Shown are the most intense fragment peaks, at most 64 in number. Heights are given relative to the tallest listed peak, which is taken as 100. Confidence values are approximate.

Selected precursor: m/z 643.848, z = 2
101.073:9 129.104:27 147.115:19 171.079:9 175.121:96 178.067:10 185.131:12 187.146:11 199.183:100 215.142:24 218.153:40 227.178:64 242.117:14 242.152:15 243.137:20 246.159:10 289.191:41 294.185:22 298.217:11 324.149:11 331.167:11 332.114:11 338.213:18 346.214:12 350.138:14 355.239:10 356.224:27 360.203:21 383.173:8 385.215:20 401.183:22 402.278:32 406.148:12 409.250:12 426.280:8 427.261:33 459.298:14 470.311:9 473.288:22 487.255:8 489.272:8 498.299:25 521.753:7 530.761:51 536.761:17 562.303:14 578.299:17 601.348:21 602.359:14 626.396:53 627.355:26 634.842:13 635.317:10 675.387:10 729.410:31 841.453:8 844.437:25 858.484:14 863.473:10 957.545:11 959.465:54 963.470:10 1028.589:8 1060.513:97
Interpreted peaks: 175.121 y1, 246.159 y2, 360.203 y3, 473.288 y4, 601.348 y5, 729.410 y6, 844.437 y7, 959.465 y8, 1060.513 y9, 530.761 y9^2+, 227.178 b2, 521.753 y9-H2O^2+, 578.299 y10-H2O^2+, 199.183 a2, 634.842 precursor-H2O^2+, 187.146 int LT-CO, 215.142 int LT, 242.152 int QL, 332.114 int TN[+0.9840]D, 101.073 immonium Q
Rank 1: ILTN[+0.9840]DQQLNAR
Match confidence: 99%
Bonds covered: 9 of 10
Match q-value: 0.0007
Neutral mass: 1285.681 Da

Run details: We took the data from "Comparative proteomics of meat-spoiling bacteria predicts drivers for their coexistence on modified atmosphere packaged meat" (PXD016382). Experimental condition: material: bacterial cells; medium: meat simulation medium; time: exponential growth phase. enzyme=trypsin. Spectra were acquired by HCD fragmentation; the instrument was Q Exactive HF-X.